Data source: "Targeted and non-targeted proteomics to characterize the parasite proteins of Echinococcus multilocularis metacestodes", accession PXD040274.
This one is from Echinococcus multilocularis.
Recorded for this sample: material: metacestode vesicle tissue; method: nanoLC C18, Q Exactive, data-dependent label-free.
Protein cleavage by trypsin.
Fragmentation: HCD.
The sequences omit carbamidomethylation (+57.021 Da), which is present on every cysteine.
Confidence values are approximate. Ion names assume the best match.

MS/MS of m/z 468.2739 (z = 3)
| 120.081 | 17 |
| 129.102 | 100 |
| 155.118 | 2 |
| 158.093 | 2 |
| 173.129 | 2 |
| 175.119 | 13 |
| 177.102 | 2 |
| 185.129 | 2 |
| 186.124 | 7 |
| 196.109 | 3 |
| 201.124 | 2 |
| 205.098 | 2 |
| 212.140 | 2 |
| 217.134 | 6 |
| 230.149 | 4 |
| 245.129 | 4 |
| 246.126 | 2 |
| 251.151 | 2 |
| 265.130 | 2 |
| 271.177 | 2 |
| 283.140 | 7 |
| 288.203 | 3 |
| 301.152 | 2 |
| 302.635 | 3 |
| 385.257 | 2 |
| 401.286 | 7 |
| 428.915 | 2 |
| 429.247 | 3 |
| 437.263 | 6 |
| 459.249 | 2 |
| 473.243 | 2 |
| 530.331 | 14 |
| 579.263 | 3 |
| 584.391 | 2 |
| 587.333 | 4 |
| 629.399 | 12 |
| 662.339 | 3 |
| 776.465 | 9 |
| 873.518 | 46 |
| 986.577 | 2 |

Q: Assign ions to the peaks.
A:
* 120.081 = Imm-F
* 158.093 = y1-NH3
* 175.119 = y1
* 186.124 = GK internal
* 212.140 = b2-H2O
* 217.134 = PF-CO internal
* 230.149 = b2
* 245.129 = PF internal
* 271.177 = y2-NH3
* 288.203 = y2
* 301.152 = KDG internal
* 401.286 = y3
* 429.247 = KDGK internal
* 437.263 = y7^2
* 530.331 = y4
* 587.333 = y10^2
* 629.399 = y5
* 776.465 = y6
* 873.518 = y7

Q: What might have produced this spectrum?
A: TKDGKPFVELLR (prob. 98%)